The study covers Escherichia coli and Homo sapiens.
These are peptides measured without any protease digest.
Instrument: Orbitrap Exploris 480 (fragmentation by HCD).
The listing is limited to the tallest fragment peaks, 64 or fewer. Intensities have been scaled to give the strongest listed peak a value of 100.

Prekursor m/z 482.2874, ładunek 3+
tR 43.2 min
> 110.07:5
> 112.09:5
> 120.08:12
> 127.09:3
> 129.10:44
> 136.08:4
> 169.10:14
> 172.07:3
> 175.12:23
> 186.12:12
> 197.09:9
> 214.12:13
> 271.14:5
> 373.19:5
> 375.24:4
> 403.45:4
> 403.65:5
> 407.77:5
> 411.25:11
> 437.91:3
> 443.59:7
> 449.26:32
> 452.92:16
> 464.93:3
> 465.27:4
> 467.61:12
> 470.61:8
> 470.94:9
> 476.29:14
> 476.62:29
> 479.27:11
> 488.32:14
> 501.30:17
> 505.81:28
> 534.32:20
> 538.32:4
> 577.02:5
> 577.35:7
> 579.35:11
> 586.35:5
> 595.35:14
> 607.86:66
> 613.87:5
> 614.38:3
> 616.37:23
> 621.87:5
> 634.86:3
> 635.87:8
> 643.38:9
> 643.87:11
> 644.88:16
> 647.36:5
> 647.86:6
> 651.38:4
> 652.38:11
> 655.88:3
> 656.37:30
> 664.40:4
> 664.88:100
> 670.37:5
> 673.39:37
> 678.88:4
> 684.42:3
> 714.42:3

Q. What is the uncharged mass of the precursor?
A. In daltons, 1443.840, from (m/z − 1.00728) × 3.

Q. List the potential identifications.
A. VNGFGRIGRLVTR (prob. 0.99)

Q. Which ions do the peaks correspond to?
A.
664.88  y12-NH3^2
607.86  y11-NH3^2
673.39  y12^2
449.26  y12^3
476.62  prec-NH3^3
505.81  y9-NH3^2
175.12  y1
616.37  y11^2
476.29  prec-H2O^3
488.32  y4
214.12  b2
120.08  imm. F
186.12  a2
479.27  b9^2
411.25  y11^3
579.35  y10-NH3^2
197.09  b2-NH3
635.87  b12^2
112.09  imm. R-NH3
271.14  b3
407.77  y7^2
375.24  y3
172.07  NG internal
684.42  y6-NH3